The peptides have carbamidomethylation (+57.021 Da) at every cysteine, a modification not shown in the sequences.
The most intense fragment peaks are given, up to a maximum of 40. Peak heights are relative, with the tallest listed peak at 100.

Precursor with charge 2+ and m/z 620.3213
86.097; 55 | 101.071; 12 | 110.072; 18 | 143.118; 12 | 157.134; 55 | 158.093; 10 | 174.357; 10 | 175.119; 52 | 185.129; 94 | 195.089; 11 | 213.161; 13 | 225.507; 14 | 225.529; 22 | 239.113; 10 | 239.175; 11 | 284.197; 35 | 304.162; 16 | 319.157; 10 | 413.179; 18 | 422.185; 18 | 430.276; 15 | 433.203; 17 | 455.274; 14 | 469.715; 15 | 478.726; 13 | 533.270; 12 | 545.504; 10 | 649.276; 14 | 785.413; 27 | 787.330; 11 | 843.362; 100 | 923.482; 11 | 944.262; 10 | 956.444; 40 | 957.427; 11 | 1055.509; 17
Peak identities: 175.119 [y1+ +R], 304.162 [y2+ +E], 433.203 [y3+ +E], 649.276 [y5+ +TD], 843.362 [y7+ +GH], 422.185 [y7++], 956.444 [y8+ +I], 478.726 [y8++], 1055.509 [y9+ +V], 185.129 [b2+ +AL], 284.197 [b3+ +V], 533.270 [b10++], 158.093 [y1-NH3+], 413.179 [y7-H2O++], 469.715 [y8-H2O++], 157.134 [a2+], 195.089 [internal GH], 213.161 [internal LV], 239.113 [internal HT], 86.097 [imm(L/I)], 110.072 [imm(H)]
Call: ALVIGHTDEER
ID confidence: confident
Runners-up: none found
Modifications: none | Calculated monoisotopic mass: 1238.6255 Da | Backbone bonds with an ion: 7 of 10 | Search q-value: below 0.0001 | Source protein: AAA ATPase forming ring-shaped complexes (arc, A0ABY6I318) | Position in protein: 171-181 | Observed mass: 1238.628 Da | Order taken from the database: A1-L2, G5-H6, T7-D8

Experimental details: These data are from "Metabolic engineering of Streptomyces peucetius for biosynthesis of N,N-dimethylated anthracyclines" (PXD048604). Sample origin: Streptomyces peucetius subsp. caesius. The protease here was trypsin. Spectra from Q Exactive HF, fragmentation method HCD.